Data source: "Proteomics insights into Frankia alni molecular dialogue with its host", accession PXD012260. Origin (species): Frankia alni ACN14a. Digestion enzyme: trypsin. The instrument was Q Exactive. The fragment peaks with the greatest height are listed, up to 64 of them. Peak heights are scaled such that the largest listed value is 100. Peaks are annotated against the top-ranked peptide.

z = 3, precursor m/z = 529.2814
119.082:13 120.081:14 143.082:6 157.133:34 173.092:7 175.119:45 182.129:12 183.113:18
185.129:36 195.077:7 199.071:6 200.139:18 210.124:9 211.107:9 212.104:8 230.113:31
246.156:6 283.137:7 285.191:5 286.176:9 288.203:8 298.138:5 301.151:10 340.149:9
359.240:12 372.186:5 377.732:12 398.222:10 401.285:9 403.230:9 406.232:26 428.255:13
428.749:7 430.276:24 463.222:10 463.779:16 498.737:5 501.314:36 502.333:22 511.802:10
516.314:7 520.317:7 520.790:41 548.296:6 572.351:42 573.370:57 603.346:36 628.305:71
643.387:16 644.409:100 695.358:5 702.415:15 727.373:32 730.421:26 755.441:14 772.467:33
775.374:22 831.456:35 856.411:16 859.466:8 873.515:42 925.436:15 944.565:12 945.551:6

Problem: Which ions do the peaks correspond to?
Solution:
* 175.119 = y1 +R
* 246.156 = y2 +A
* 359.240 = y3 +L
* 430.276 = y4 +A
* 501.314 = y5 +A
* 572.351 = y6 +A
* 643.387 = y7 +A
* 730.421 = y8 +S
* 859.466 = y9 +E
* 628.305 = b6
* 727.373 = b7 +V
* 856.411 = b8 +E
* 120.081 = b2-NH3²⁺
* 925.436 = b9-H2O
* 463.222 = b9-H2O²⁺
* 498.737 = b10-H2O²⁺
* 212.104 = int. SAA-H2O
* 230.113 = int. SAA
* 301.151 = int. SAAA

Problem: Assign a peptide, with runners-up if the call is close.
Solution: RVAEGDVESAAAALAR, probability 99%
Likely interfering peptide: LATQAATLLR, charge 2, m/z 529.32; its peaks: b2 185.129, b3 286.176, y2 288.203, y3 401.285, y4 502.333, y5 573.370, y6 644.409, y7 772.467, y8 873.515